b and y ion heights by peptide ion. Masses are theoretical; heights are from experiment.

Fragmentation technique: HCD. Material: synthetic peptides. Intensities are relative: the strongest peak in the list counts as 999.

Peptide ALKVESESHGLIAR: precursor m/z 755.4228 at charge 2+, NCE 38
175.119 ... 450 (y1+)
185.128 ... 135 (b2+)
246.156 ... 108 (y2+)
313.223 ... 102 (b3+)
412.292 ... 296 (b4+)
519.764 ... 83 (b10++)
529.346 ... 267 (y5+)
599.315 ... 88 (y11++)
663.362 ... 159 (y12++)
666.405 ... 189 (y6+)
753.437 ... 385 (y7+)
882.479 ... 194 (y8+)
969.511 ... 578 (y9+)
1098.554 ... 999 (y10+)
1197.622 ... 900 (y11+)
1325.717 ... 148 (y12+)

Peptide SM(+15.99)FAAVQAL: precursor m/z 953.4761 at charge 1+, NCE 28
132.102 ... 31 (y1+)
203.139 ... 10 (y2+)
235.075 ... 288 (b2+)
331.198 ... 113 (y3+)
382.143 ... 390 (b3+)
430.266 ... 49 (y4+)
453.180 ... 498 (b4+)
501.303 ... 34 (y5+)
524.217 ... 999 (b5+)
572.340 ... 17 (y6+)
623.286 ... 549 (b6+)
719.409 ... 30 (y7+)
751.344 ... 188 (b7+)
822.381 ... 258 (b8+)

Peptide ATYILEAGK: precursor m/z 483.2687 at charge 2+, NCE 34
147.113 ... 89 (y1+)
173.092 ... 252 (b2+)
204.134 ... 232 (y2+)
275.171 ... 599 (y3+)
315.695 ... 6 (y6++)
336.155 ... 56 (b3+)
397.226 ... 15 (y7++)
404.214 ... 357 (y4+)
449.239 ... 34 (b4+)
517.298 ... 999 (y5+)
562.324 ... 20 (b5+)
630.382 ... 640 (y6+)
793.445 ... 456 (y7+)
894.493 ... 40 (y8+)

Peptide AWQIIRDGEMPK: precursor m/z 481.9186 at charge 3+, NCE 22
147.113 ... 15 (y1+)
244.166 ... 33 (y2+)
258.124 ... 221 (b2+)
375.206 ... 10 (y3+)
384.729 ... 8 (b6++)
386.182 ... 33 (b3+)
416.703 ... 26 (y7++)
473.245 ... 81 (y8++)
499.266 ... 10 (b4+)
529.787 ... 233 (y9++)
535.275 ... 4 (b9++)
561.270 ... 8 (y5+)
593.816 ... 999 (y10++)
600.795 ... 5 (b10++)
612.350 ... 4 (b5+)
649.322 ... 8 (b11++)
676.297 ... 13 (y6+)
686.856 ... 116 (y11++)

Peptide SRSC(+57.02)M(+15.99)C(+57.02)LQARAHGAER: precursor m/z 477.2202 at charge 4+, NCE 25
175.119 ... 19 (y1+)
246.105 ... 13 (b4++)
285.143 ... 14 (y5++)
304.162 ... 10 (y2+)
319.623 ... 47 (b5++)
331.172 ... 9 (b3+)
332.509 ... 25 (y9+++)
370.204 ... 18 (y10+++)
375.199 ... 8 (y3+)
398.712 ... 31 (y7++)
399.638 ... 100 (b6++)
423.547 ... 22 (y11+++)
432.220 ... 130 (y4+)
434.231 ... 295 (y8++)
456.180 ... 42 (b7++)
472.559 ... 15 (y12+++)
491.203 ... 97 (b4+)
492.220 ... 57 (b12+++)
498.260 ... 999 (y9++)
511.227 ... 7 (b13+++)
534.906 ... 7 (b14+++)
554.802 ... 338 (y10++)
554.913 ... 21 (y14+++)
569.279 ... 6 (y5+)
577.921 ... 9 (b15+++)
633.779 ... 6 (b10++)
634.817 ... 217 (y11++)
638.238 ... 86 (b5+)
669.297 ... 95 (b11++)
708.335 ... 12 (y12++)
737.827 ... 6 (b12++)
798.269 ... 125 (b6+)
911.353 ... 24 (b7+)

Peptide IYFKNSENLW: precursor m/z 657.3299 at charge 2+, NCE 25
205.097 ... 999 (y1+)
277.155 ... 450 (b2+)
318.181 ... 338 (y2+)
424.223 ... 47 (b3+)
432.224 ... 22 (y3+)
441.721 ... 15 (b7++)
498.743 ... 344 (b8++)
519.256 ... 6 (y8++)
552.318 ... 24 (b4+)
555.285 ... 161 (b9++)
561.267 ... 14 (y4+)
600.788 ... 51 (y9++)
666.361 ... 46 (b5+)
753.393 ... 42 (b6+)
762.342 ... 18 (y6+)
882.436 ... 137 (b7+)
890.437 ... 147 (y7+)
996.479 ... 692 (b8+)
1037.505 ... 663 (y8+)
1109.563 ... 624 (b9+)
1200.568 ... 156 (y9+)

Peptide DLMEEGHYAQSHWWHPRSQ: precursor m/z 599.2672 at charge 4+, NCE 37
229.118 ... 313 (b2+)
312.664 ... 78 (y5++)
390.210 ... 51 (y3+)
487.262 ... 999 (y4+)
488.197 ... 15 (b8++)
498.744 ... 64 (y7++)
528.248 ... 12 (y12+++)
567.273 ... 41 (y8++)
573.934 ... 70 (y13+++)
592.942 ... 16 (y14+++)
610.789 ... 37 (y9++)
624.321 ... 588 (y5+)
678.970 ... 16 (y16+++)
710.337 ... 126 (y11++)
722.650 ... 20 (y17+++)
791.869 ... 194 (y12++)
810.401 ... 630 (y6+)
860.398 ... 61 (y13++)
888.909 ... 63 (y14++)
953.430 ... 43 (y15++)
996.480 ... 334 (y7+)
1133.539 ... 65 (y8+)
1220.571 ... 62 (y9+)

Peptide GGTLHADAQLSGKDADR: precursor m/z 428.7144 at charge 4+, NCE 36
115.050 ... 132 (b2+)
175.119 ... 628 (y1+)
216.098 ... 42 (b3+)
290.146 ... 68 (y2+)
302.656 ... 108 (y5++)
329.182 ... 8 (b4+)
331.167 ... 210 (y6++)
361.183 ... 639 (y3+)
374.683 ... 497 (y7++)
431.225 ... 138 (y8++)
451.225 ... 23 (b14+++)
461.892 ... 136 (y13+++)
466.241 ... 28 (b5+)
476.210 ... 999 (y4+)
495.254 ... 27 (y9++)
499.587 ... 8 (y14+++)
513.246 ... 78 (b16+++)
530.773 ... 48 (y10++)
537.278 ... 35 (b6+)
588.286 ... 56 (y11++)
604.305 ... 138 (y5+)
623.805 ... 65 (y12++)
652.305 ... 51 (b7+)
661.326 ... 483 (y6+)
692.334 ... 49 (y13++)
723.342 ... 49 (b8+)
748.358 ... 701 (y7+)
851.401 ... 20 (b9+)
861.442 ... 183 (y8+)
989.501 ... 12 (y9+)
1060.538 ... 24 (y10+)
1175.565 ... 34 (y11+)
1246.602 ... 8 (y12+)

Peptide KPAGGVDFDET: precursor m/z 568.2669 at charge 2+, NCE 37
120.066 ... 999 (y1+)
226.155 ... 137 (b2+)
249.108 ... 31 (y2+)
297.192 ... 168 (b3+)
354.214 ... 249 (b4+)
411.235 ... 139 (b5+)
510.303 ... 438 (b6+)
625.330 ... 984 (b7+)
772.399 ... 338 (b8+)
887.426 ... 900 (b9+)
1016.468 ... 163 (b10+)

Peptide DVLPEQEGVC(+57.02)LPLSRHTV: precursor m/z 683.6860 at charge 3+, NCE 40
110.071 ... 245 (H immonium)
118.086 ... 75 (y1+)
215.103 ... 531 (b2+)
219.134 ... 68 (y2+)
405.235 ... 90 (y7++)
512.294 ... 62 (y4+)
599.326 ... 182 (y5+)
712.410 ... 129 (y6+)
809.463 ... 999 (y7+)
922.547 ... 155 (y8+)
1082.578 ... 272 (y9+)
1238.667 ... 173 (y11+)

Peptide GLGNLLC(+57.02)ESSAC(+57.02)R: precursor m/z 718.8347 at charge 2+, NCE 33
171.113 ... 97 (b2+)
175.119 ... 65 (y1+)
228.134 ... 70 (b3+)
335.150 ... 35 (y2+)
342.177 ... 96 (b4+)
406.187 ... 51 (y3+)
435.166 ... 18 (y7++)
455.261 ... 87 (b5+)
491.708 ... 5 (y8++)
493.219 ... 97 (y4+)
568.345 ... 27 (b6+)
580.251 ... 237 (y5+)
709.293 ... 276 (y6+)
869.324 ... 999 (y7+)
982.408 ... 767 (y8+)
1095.492 ... 175 (y9+)
1209.535 ... 28 (y10+)
1266.557 ... 109 (y11+)

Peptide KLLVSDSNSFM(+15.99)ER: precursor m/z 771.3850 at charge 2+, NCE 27
242.186 ... 136 (b2+)
355.270 ... 199 (b3+)
454.339 ... 370 (b4+)
656.398 ... 133 (b6+)
886.372 ... 254 (y7+)
1001.399 ... 201 (y8+)
1088.431 ... 999 (y9+)
1187.500 ... 463 (y10+)
1300.584 ... 445 (y11+)
1413.668 ... 254 (y12+)

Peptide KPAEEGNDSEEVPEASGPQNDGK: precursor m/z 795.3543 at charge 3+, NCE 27
147.113 ... 15 (y1+)
204.134 ... 35 (y2+)
226.155 ... 14 (b2+)
297.192 ... 9 (b3+)
319.161 ... 22 (y3+)
401.688 ... 9 (y8++)
426.235 ... 25 (b4+)
433.204 ... 29 (y4+)
464.704 ... 19 (b9++)
529.225 ... 53 (b10++)
550.254 ... 999 (y11++)
555.277 ... 20 (b5+)
593.747 ... 217 (b11++)
599.789 ... 50 (y12++)
643.281 ... 91 (b12++)
658.315 ... 74 (y6+)
691.807 ... 9 (b13++)
715.337 ... 148 (y7+)
726.342 ... 10 (b7+)
791.847 ... 20 (b15++)
802.369 ... 163 (y8+)
835.363 ... 10 (b16++)
841.369 ... 38 (b8+)
873.406 ... 144 (y9+)
928.401 ... 42 (b9+)
1002.449 ... 75 (y10+)
1057.443 ... 72 (b10+)
1099.501 ... 883 (y11+)
1186.486 ... 329 (b11+)
1198.570 ... 22 (y12+)
1285.554 ... 497 (b12+)
1327.612 ... 15 (y13+)

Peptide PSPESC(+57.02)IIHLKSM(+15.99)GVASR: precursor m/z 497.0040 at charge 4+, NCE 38
175.119 ... 354 (y1+)
185.092 ... 999 (b2+)
262.151 ... 151 (y2+)
282.145 ... 34 (b3+)
333.188 ... 567 (y3+)
367.866 ... 108 (y10+++)
411.187 ... 104 (b4+)
426.224 ... 188 (y8++)
432.257 ... 117 (y4+)
482.766 ... 159 (y9++)
489.278 ... 611 (y5+)
498.219 ... 35 (b5+)
551.295 ... 641 (y10++)
600.975 ... 119 (y16+++)
607.837 ... 270 (y11++)
636.313 ... 97 (y6+)
658.250 ... 103 (b6+)
664.379 ... 124 (y12++)
723.345 ... 630 (y7+)
744.395 ... 101 (y13++)
787.911 ... 259 (y14++)
851.440 ... 567 (y8+)
852.432 ... 410 (y15++)
964.524 ... 409 (y9+)
1101.583 ... 210 (y10+)
1214.667 ... 37 (y11+)